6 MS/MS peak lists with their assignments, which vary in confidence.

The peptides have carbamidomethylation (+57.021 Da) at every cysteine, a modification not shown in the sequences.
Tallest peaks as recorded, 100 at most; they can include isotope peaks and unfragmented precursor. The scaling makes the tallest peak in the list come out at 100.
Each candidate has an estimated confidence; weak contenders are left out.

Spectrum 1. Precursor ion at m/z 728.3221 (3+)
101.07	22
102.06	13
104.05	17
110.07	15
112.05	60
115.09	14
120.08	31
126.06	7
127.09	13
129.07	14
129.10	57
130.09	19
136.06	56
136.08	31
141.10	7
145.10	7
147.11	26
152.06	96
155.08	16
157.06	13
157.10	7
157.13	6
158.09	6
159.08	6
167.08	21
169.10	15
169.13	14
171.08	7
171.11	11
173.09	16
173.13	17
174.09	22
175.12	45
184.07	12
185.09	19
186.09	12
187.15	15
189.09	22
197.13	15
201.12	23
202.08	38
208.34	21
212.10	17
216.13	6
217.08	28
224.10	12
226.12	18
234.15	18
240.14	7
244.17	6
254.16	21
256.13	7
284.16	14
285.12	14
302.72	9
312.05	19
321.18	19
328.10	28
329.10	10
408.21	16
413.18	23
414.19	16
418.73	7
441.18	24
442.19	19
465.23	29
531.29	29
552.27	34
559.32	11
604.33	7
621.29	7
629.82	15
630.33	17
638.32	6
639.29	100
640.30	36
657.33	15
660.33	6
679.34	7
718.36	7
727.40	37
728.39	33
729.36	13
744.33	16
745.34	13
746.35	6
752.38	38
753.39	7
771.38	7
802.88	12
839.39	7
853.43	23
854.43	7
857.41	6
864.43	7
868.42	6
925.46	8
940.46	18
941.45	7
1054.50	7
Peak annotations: y1 = 147.11, y2 = 234.15, y3 = 321.18, y4 = 408.21, y5 = 465.23, y6 = 552.27, y7 = 639.29, y8 = 752.38, y9 = 853.43, y10 = 940.46, y11 = 1054.50, y16^2 = 771.38, b2 = 202.08, y1-H2O = 129.10, y1-NH3 = 130.09, y2-H2O = 216.13, y7-H2O = 621.29, y20-H3PO4^2 = 941.45, b2-H2O = 184.07, b3-H2O = 285.12, b8-H3PO4 = 744.33, b9-H3PO4 = 857.41, a2 = 174.09, y7+i = 640.30, y9+i = 854.43
Candidate sequences:
1. NSTGS[Phospho]LDSLTANSTISSGSSSK at M+2: 35%
2. NSTGSLDS[Phospho]LTANSTISSGSSSK at M+2: 20%
3. NST[Phospho]GSLDSLTANSTISSGSSSK at M+2: 20%
4. NSTGSLDSLT[Phospho]ANSTISSGSSSK at M+2: 15%

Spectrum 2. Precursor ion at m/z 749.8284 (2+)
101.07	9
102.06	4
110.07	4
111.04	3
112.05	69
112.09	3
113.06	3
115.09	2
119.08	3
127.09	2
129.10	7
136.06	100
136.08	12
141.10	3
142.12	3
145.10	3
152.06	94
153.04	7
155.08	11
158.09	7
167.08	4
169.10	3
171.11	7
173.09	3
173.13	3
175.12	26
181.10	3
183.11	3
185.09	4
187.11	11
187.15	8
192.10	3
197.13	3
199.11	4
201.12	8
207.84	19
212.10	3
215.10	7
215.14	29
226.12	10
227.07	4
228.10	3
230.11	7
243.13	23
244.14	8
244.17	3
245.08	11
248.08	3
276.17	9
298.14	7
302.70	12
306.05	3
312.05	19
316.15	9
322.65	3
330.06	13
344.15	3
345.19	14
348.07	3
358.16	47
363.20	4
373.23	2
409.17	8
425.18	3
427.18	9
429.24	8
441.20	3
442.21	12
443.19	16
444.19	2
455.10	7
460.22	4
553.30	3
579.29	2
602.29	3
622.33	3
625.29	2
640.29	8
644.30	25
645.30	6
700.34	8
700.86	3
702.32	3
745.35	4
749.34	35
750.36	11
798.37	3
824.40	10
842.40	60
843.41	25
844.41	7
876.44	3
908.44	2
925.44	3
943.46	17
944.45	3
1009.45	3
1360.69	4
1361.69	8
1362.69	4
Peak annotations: y1 = 175.12, y2 = 276.17, y3 = 363.20, b2 = 243.13, b3 = 358.16, y1-NH3 = 158.09, y3-H2O = 345.19, y4-H2O = 460.22, y6-H3PO4 = 644.30, y6-H3PO4^2 = 322.65, y7-H3PO4 = 745.35, y8-H3PO4 = 842.40, y9-H3PO4 = 943.46, a2 = 215.14, parent-H3PO4^2 = 700.34, internal-DVT-H2O = 298.14, internal-DVT = 316.15, internal-EDV = 344.15, E immonium = 102.06, R-NH3 immonium = 112.09, b2+i = 244.14, y6-H3PO4+i = 645.30, y8-H3PO4+i = 843.41, y8-H3PO4+2i = 844.41
Candidate sequences:
1. IEDVTPTPS[Phospho]DSTR at M+1: 40%
2. IEDVTPTPSDS[Phospho]TR at M+1: 40%
3. IEDVTPT[Phospho]PSDSTR at M+1: 5%

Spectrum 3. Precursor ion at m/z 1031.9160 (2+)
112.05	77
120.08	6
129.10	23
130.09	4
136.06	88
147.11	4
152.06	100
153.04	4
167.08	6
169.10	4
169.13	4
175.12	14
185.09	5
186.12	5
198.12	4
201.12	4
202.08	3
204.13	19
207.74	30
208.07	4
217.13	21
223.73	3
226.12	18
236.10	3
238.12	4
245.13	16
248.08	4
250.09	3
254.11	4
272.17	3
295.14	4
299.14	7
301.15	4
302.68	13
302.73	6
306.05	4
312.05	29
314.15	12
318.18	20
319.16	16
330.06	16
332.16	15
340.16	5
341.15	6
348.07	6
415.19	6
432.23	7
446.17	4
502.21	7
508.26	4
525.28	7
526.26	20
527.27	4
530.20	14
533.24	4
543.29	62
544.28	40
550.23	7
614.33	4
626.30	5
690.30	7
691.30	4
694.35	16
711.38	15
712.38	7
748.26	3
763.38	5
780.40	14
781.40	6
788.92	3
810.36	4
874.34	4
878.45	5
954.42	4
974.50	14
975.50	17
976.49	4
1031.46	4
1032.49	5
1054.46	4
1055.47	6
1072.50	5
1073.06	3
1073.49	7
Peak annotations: y1 = 147.11, y2 = 204.13, y3 = 318.18, y5 = 543.29, y6 = 614.33, y7 = 711.38, b2 = 202.08, b3 = 299.14, b5 = 533.24, y1-H2O = 129.10, y1-NH3 = 130.09, y2-H2O = 186.12, y3-NH3 = 301.15, y5-NH3 = 526.26, y7-NH3 = 694.35, y8-H3PO4 = 780.40, y10-NH3 = 1055.47, internal-SPF-H2O = 314.15, internal-SPF = 332.16, internal-PQN = 340.16, internal-PAPQN = 508.26, internal-PPS[Phospho]PA = 530.20, F immonium = 120.08, y5-NH3+i = 527.27, y7+i = 712.38, y8-H3PO4+i = 781.40
Candidate sequences:
1. NSPFSM[Oxidation]AS[Phospho]APPS[Phospho]PAPQNGK at M+2: 90%
2. NSPFS[Phospho]M[Oxidation]ASAPPS[Phospho]PAPQNGK at M+2: 5%

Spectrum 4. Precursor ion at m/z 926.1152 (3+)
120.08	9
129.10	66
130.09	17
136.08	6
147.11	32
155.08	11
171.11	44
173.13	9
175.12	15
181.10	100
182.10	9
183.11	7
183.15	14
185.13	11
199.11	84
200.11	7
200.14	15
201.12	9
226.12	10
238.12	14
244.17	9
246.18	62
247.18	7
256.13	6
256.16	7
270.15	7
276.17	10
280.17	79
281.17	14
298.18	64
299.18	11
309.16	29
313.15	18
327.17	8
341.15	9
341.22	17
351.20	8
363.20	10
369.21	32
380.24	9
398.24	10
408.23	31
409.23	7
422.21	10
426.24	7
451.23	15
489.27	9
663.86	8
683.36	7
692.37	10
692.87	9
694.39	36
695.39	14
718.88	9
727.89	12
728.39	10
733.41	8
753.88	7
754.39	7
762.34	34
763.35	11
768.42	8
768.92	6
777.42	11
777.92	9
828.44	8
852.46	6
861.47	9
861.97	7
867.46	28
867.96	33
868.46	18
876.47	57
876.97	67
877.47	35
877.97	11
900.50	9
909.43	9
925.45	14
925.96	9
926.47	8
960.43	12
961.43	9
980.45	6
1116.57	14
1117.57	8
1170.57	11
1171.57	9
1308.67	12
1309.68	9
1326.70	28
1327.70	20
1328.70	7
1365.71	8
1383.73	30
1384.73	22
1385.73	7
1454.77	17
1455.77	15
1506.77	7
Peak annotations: y1 = 147.11, y2 = 244.17, y7 = 694.39, y9 = 852.46, y1-H2O = 129.10, y1-NH3 = 130.09, y3-NH3 = 298.18, b2-H2O = 155.08, b4-H2O = 313.15, y3-NH3+i = 299.18, y7+i = 695.39
Candidate sequences:
1. ATSAVS[Phospho]GTSGNTVAAAIAAANGSAPPANAPK at M+1: 20%
2. ATS[Phospho]AVSGTSGNTVAAAIAAANGSAPPANAPK at M+1: 10%
3. ATSAVSGTS[Phospho]GNTVAAAIAAANGSAPPANAPK at M+1: 10%
4. ATSAVSGT[Phospho]SGNTVAAAIAAANGSAPPANAPK at M+1: 5%

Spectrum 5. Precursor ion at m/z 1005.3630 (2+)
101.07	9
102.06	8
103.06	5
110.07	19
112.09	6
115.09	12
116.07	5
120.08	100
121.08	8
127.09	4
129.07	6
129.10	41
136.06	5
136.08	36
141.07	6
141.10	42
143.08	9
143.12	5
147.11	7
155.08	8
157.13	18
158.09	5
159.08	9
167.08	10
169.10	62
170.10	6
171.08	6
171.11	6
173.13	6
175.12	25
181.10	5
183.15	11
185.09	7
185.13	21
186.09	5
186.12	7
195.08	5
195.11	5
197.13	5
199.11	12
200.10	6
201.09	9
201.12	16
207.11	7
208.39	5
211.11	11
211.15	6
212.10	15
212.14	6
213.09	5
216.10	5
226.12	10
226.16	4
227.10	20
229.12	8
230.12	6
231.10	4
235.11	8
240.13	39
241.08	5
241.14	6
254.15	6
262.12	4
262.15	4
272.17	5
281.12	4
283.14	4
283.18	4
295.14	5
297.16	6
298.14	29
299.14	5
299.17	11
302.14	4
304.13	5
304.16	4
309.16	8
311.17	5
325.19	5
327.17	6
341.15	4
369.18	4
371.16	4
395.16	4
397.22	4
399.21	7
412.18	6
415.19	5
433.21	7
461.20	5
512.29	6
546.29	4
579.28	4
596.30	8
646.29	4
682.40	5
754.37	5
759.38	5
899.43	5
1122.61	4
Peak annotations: y1 = 175.12, y2 = 304.16, y3 = 433.21, y1-NH3 = 158.09, y3-H2O = 415.19, b2-H2O = 240.13, b3-H2O = 297.16, b3-NH3 = 298.14, E immonium = 102.06, R-NH3 immonium = 112.09, Y immonium = 136.08, b2-H2O+i = 241.14, b3-NH3+i = 299.14
Candidate sequences:
1. KEGEGEDAY[Phospho]EGDSEEER at M+1: 30%

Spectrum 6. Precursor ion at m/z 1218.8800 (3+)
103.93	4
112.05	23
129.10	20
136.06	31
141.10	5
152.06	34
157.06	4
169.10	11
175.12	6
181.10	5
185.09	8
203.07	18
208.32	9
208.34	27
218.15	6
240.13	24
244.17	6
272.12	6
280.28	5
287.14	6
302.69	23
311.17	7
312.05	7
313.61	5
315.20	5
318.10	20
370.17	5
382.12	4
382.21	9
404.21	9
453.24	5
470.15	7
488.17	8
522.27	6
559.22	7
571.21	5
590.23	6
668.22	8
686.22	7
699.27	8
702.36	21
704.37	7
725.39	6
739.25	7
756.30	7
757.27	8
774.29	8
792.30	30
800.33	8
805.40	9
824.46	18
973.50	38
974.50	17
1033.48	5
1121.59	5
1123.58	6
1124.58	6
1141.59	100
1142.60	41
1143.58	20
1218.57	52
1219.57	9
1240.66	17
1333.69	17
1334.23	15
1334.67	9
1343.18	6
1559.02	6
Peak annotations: y2 = 218.15, y4 = 404.21, y8 = 805.40, y10 = 973.50, y12 = 1141.59, y13 = 1240.66, b2 = 203.07, b3 = 318.10, b8 = 792.30, y1-H2O = 129.10, y12-H2O = 1123.58, b5-H2O = 488.17, b8-H2O = 774.29, internal-APA = 240.13, internal-AAE = 272.12, internal-TNA = 287.14, internal-APAA = 311.17, internal-PAAAA = 382.21, y10+i = 974.50, y12-H2O+i = 1124.58, y12+i = 1142.60
Candidate sequences:
1. SDDSTTNAPAAAAAS[Phospho]PT[Phospho]PAAEKEVVPAPATTQAGEAK at M+1: 80%

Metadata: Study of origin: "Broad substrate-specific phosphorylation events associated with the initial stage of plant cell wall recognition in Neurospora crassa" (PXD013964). The sample was obtained from Neurospora crassa. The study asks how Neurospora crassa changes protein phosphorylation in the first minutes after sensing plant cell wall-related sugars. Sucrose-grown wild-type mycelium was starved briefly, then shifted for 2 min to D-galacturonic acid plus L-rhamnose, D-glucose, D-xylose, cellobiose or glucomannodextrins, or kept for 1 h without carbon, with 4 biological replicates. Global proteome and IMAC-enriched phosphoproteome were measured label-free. Protease for the digest: trypsin. Instrument: Q Exactive.